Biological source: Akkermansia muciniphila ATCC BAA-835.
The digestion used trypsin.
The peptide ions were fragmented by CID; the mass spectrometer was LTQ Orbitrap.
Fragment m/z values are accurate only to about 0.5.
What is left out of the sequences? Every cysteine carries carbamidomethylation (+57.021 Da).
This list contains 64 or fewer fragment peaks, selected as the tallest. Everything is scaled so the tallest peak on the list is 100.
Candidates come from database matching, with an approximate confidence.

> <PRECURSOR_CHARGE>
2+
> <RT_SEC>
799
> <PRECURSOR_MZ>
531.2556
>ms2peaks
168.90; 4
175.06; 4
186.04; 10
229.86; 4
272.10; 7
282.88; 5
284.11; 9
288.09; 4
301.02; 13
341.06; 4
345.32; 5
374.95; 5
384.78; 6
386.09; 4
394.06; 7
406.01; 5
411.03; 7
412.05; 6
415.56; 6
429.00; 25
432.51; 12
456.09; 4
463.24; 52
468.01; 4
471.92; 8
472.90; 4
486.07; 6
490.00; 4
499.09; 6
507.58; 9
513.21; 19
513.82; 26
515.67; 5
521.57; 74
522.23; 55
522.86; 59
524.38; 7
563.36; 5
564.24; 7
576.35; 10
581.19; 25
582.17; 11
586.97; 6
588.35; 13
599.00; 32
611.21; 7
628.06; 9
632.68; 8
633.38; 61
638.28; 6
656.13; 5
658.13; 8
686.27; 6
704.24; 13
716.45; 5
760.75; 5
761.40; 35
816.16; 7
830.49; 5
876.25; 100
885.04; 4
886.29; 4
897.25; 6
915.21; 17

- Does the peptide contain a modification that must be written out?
  None to report.

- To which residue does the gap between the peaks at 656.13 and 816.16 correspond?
  Gap: 160.03 | Match: cysteine (C) with carbamidomethylation | Residue mass: 160.03

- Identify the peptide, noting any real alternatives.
  GQDGAGIGCVK, almost certain, 99%

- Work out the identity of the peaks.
  406.01 y(3), 463.24 y(4), 576.35 y(5), 633.38 y(6), 704.24 y(7), 761.40 y(8), 876.25 y(9), 186.04 b(2), 301.02 b(3), 429.00 b(5), 486.07 b(6), 599.00 b(7), 656.13 b(8), 816.16 b(9), 915.21 b(10), 168.90 b(2)-NH3, 282.88 b(3)-H2O, 284.11 b(3)-NH3, 341.06 b(4)-NH3, 411.03 b(5)-H2O, 468.01 b(6)-H2O, 581.19 b(7)-H2O, 638.28 b(8)-H2O, 897.25 b(10)-H2O, 522.23 precursor-H2O++

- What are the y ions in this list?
  y3, y4, y5, y6, y7, y8 and y9.